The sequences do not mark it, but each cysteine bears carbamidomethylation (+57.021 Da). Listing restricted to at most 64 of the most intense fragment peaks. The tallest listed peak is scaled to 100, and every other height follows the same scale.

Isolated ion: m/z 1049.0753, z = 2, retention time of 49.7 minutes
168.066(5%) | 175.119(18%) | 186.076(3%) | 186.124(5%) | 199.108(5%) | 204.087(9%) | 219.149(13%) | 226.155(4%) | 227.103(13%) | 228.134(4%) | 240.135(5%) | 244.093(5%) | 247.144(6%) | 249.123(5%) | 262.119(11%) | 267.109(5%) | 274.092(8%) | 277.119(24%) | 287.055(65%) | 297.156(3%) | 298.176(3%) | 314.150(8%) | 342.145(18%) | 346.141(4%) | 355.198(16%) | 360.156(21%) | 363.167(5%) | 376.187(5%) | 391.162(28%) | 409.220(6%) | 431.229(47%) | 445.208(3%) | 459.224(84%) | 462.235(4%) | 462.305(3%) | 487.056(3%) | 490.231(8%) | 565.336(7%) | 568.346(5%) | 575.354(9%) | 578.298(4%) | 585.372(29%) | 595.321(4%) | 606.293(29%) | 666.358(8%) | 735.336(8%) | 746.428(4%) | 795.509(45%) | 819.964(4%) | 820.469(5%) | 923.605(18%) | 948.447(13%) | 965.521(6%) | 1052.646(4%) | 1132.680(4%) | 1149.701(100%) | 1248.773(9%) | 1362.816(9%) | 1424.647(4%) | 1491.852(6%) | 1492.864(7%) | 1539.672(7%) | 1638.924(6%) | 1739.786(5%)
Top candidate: (pyro)-QTFVFENVPEKPIPSLLR
Chance of being right: 0.99
Mods: cyclisation to pyroglutamate on the N-terminus
Calculated mass: 2096.1306 Da
Intensity explained: 77%
Backbone bonds with an ion: 11 of 17
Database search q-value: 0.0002
Fragment matches: 1149.701 y10 | 459.224 b4 | 431.229 a4 | 795.509 y7 | 585.372 y5 | 606.293 b5 | 391.162 int FEN | 277.119 int FE | 360.156 b3 | 342.145 b3-18 | 923.605 y8 | 175.119 y1 | 355.198 int PEK | 948.447 b8 | 219.149 int FV-28 | 227.103 int PE | 575.354 y10^2 | 1362.816 y12 | 1248.773 y11 | 735.336 b6 | 490.231 int VFEN | 565.336 int PEKPI | 1492.864 y13 M+1 | 247.144 int FV | 1491.852 y13 | 1638.924 y14 | 244.093 int EN | 199.108 int PE-28 | 820.469 y14^2 M+1 | 376.187 int VFE | 568.346 y5-17 | 249.123 int TF | 819.964 y14^2 | 578.298 a5 | 1052.646 y9 | 226.155 int KP | 746.428 y13^2 | 1132.680 y10-17 | 298.176 int IPS

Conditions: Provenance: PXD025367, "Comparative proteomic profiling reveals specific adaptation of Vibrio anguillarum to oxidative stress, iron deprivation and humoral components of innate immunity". Sample source (organism): Vibrio anguillarum. The study examines how the fish pathogen Vibrio anguillarum adapts its proteome to conditions mimicking vibriosis: growth phase, oxidative stress, iron limitation and exposure to salmon serum (complement). Cell pellets and secretomes were profiled by label-free proteomics. The proteins were cleaved with trypsin. Note that the data were acquired on Q Exactive with HCD fragmentation.